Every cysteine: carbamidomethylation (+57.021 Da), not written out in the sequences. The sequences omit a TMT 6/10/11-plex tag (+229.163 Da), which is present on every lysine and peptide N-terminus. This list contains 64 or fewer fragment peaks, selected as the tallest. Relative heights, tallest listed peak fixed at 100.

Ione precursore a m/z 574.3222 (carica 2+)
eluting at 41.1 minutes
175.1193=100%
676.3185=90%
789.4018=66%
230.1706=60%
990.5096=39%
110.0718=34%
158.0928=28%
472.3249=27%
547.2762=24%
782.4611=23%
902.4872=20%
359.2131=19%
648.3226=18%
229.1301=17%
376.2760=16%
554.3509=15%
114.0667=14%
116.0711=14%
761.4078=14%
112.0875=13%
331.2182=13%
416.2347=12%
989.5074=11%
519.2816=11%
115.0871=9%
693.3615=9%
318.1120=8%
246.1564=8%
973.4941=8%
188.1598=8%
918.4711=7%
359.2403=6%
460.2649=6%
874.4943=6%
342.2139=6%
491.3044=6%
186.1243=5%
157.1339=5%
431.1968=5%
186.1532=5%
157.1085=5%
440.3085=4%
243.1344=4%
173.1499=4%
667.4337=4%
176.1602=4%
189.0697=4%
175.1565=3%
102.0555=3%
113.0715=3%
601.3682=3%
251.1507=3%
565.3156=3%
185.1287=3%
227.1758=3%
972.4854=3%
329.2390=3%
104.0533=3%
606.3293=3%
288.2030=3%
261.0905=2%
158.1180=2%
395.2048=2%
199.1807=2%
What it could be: {"EGMELLAR": "99%"}
Modifications: only the fixed ones | Mass error: +2.5 ppm | Intensity explained: 69% | Backbone bonds with an ion: 7 of 7 | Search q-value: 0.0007 | Organism: Mus musculus | Residues whose order the peaks leave open: none
Peak assignments: 175.1193 [y1], 246.1564 [y2], 359.2403 [y3], 472.3249 [y4], 601.3682 [y5], 359.2131 [b1], 416.2347 [b2], 547.2762 [b3], 676.3185 [b4], 789.4018 [b5], 902.4872 [b6], 157.1085 [y1-H2O], 158.0928 [y1-NH3], 229.1301 [y2-NH3], 342.2139 [y3-NH3], 331.2182 [a1], 519.2816 [a3], 648.3226 [a4], 761.4078 [a5], 874.4943 [a6], 565.3156 [precursor-H2O 2+], 157.1339 [internal LA-CO], 185.1287 [internal LA], 189.0697 [internal GM], 199.1807 [internal LL-CO], 227.1758 [internal LL], 243.1344 [internal EL], 261.0905 [internal ME], 318.1120 [internal GME], 431.1968 [internal GMEL], 102.0555 [imm. E], 104.0533 [imm. M], 112.0875 [imm. R-NH3], 230.1706 [tag ion]

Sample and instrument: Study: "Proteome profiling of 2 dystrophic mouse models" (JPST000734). The sample derives from Mus musculus. Sample details: strain: C57BL/6 background; material: tibialis anterior muscle; health: mixed: healthy and Duchenne muscular dystrophy models; multiplexed genotypes: wild type, mdx, mdx52 (3 mice each); fraction: IEF fraction 43. Protease for the digest: trypsin. Recorded with HCD fragmentation (instrument: Q Exactive).